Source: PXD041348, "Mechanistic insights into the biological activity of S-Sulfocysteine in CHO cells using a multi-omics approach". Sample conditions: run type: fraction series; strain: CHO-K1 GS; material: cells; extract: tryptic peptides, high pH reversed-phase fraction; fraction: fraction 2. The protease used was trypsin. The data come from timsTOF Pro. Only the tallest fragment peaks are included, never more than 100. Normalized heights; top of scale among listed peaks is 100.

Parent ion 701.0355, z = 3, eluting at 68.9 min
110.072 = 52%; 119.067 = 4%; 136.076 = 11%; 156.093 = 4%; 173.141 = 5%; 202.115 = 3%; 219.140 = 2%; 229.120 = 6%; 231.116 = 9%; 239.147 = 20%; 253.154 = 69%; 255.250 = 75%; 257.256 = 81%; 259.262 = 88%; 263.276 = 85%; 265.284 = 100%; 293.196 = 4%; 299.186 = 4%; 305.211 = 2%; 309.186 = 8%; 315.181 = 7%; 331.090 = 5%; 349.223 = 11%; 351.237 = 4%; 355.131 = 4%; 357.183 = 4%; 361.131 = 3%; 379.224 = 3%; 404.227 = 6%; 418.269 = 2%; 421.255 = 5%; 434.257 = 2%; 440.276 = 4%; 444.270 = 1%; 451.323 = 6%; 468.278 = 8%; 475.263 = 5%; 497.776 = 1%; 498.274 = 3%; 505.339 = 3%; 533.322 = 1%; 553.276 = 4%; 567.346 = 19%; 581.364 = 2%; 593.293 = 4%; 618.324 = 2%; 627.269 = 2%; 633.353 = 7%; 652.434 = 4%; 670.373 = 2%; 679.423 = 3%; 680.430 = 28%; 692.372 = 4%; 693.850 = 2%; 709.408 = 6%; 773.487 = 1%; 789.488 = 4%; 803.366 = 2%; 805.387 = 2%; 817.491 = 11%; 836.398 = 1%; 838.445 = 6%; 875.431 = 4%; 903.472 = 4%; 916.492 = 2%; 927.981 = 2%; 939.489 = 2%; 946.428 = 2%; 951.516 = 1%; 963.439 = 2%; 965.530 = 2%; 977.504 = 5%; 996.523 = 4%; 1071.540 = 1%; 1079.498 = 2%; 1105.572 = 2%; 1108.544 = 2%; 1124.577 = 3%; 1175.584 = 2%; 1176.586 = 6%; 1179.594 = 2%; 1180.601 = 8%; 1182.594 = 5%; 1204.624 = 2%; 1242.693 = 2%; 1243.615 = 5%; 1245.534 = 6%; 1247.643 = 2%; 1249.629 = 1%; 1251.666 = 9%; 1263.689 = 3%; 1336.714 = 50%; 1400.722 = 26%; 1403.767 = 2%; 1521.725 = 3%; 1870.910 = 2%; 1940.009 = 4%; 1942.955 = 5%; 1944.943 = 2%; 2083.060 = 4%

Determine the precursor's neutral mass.
That works out to 2100.085 Da: (m/z − 1.00728) × 3.

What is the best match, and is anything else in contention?
[+304.2071]-YVLHC[+57.0215]QGTEEEK[+304.2071]
Posterior probability: 0.99
Not ruled out: none

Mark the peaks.
110.072: H immonium
136.076: Y immonium
440.276: a1
451.323: y1
468.278: b1
567.346: b2
652.434: a3
680.430: b3
692.372: y3-NH3
709.408: y3
817.491: b4
838.445: y4
939.489: y5
977.504: b5
996.523: y6
1105.572: b6
1124.577: y7
1521.725: b10

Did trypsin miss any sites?
It has none.

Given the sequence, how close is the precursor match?
Since the calculated m/z is 701.0342, the error works out to +1.9 ppm.

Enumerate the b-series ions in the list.
b1, b2, b3, b4, b5, b6 and b10.